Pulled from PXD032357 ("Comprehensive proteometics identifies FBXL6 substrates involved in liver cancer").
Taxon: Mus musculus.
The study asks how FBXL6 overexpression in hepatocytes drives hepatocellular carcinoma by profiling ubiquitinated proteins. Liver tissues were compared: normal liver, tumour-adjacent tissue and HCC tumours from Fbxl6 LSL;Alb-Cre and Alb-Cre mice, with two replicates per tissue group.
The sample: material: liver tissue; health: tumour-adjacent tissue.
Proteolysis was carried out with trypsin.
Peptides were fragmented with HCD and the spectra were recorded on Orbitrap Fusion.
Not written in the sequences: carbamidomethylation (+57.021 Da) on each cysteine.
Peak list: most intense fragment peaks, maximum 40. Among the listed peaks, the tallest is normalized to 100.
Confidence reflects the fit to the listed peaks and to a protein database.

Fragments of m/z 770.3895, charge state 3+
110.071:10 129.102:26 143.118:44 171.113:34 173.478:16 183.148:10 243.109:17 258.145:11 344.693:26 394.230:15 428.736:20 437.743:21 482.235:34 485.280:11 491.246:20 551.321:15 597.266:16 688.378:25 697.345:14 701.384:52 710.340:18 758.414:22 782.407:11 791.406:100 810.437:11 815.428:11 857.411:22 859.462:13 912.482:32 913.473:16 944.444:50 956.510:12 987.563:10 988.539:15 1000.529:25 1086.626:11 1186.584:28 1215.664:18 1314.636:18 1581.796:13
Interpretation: AVAGNISDPGLQK(gg)SFLDSGYR 0.90
Elemental formula: C100H157N29O34
Calculated mass: 2308.1448 Da
Error: +0.8 ppm
Intensity explained: 45%
Cleavages seen: 9 of 20
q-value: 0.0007
Protein: Vinculin (Vcl, Q64727)
Protein's organism: Mus musculus
Observed mass: 2308.147 Da
Marked peaks: a2 143.118 | b2 171.113 | internal AGN 243.109 | y4 482.235 | y5 597.266 | y6 710.340 | y13-18^2 782.407 | y13^2 791.406 | y7 857.411 | y8 944.444 | y9 1186.584 | y10 1314.636 | y13 1581.796